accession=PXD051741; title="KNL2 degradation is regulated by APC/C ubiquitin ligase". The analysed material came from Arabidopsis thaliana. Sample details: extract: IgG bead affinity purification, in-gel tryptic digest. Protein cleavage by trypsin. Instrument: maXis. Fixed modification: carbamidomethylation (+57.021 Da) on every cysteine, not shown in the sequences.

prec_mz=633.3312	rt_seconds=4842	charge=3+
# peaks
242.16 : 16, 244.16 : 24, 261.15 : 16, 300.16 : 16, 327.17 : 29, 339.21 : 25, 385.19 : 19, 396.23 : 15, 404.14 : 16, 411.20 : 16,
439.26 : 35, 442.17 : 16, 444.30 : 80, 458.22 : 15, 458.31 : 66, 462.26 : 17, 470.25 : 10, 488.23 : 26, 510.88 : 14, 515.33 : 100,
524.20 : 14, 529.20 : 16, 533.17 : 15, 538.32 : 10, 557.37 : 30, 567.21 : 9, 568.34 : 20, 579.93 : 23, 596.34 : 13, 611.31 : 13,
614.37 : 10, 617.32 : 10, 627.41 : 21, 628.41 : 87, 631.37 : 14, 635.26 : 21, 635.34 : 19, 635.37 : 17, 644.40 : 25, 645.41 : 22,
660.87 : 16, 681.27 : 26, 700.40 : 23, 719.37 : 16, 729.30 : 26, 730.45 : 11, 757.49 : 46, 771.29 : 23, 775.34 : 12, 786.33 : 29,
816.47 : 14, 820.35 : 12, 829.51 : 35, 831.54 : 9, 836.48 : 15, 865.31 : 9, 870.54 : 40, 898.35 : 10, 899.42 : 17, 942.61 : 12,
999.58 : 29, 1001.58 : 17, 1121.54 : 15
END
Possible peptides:
* SSGGDPDIGLEELLAAVVR	0.90
Elemental formula: C81H136N22O30 | Monoisotopic mass: 1896.9793 Da | Precursor mass error: -3.9 ppm | Backbone bonds with an ion: 8 of 18 | Precursor neutral mass: 1896.972 Da | Order not shown by the fragments: S1-D5, P6-I8, E12-L13, A16-R19
Marked peaks: 444.30 y4, 515.33 y5, 628.41 y6, 870.54 y8, 999.58 y9, 404.14 b5, 729.30 b8, 786.33 b9, 899.42 b10, 300.16 internal GLE